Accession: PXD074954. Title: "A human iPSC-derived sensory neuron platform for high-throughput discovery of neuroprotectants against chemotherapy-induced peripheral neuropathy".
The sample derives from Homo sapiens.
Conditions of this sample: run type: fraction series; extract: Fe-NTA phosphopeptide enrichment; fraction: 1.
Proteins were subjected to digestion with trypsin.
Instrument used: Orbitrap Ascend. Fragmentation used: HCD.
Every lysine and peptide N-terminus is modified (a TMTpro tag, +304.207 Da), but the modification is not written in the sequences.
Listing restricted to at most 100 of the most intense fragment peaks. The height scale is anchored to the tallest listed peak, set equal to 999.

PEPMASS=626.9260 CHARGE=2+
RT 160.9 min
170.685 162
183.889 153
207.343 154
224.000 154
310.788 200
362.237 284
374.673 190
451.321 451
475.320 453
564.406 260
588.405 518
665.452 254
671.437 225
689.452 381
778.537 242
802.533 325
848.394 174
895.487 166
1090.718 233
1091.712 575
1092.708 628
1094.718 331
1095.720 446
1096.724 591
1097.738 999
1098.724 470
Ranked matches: no peptide assigned
Precursor neutral mass: 1251.837 Da